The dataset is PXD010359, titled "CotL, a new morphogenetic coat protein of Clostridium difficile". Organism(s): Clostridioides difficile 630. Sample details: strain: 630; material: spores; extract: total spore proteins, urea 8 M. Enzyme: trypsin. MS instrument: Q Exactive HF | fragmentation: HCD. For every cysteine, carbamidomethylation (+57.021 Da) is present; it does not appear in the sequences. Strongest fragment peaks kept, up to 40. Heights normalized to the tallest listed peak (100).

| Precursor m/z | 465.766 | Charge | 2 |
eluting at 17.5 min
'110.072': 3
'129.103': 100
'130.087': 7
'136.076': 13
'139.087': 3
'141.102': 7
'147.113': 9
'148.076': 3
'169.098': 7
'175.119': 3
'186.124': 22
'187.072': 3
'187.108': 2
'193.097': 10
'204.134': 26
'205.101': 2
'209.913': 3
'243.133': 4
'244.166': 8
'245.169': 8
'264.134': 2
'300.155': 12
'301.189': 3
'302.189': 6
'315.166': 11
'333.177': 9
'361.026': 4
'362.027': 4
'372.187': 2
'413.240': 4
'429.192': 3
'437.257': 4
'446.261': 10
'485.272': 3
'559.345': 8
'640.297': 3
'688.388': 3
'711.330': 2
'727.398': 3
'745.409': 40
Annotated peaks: {"147.11": "y1+", "204.13": "y2+", "333.18": "y3+", "446.26": "y4+", "559.35": "y5+", "688.39": "y6+", "745.41": "y7+", "437.26": "y8++", "186.12": "b2+", "372.19": "b4+", "485.27": "b5+", "727.40": "b7+", "129.10": "y1-H2O+", "130.09": "y1-NH3+", "187.11": "y2-NH3+", "315.17": "y3-H2O+", "169.10": "b2-NH3+", "187.07": "internal GE", "243.13": "internal EI", "300.16": "internal GEI", "413.24": "internal GEIL"}
Candidate: GKGEILEGK
Chance of being right: 99%
Elemental formula: C40H71N11O14
Theoretical neutral mass: 929.5182 Da
Matched intensity: 76%
Bond coverage: 8 of 8
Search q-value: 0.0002
Protein match: Electron transfer flavoprotein small subunit (etfB1, Q188I4)
Position in protein: 235-243
Organism: Clostridioides difficile
Measured neutral mass: 929.517 Da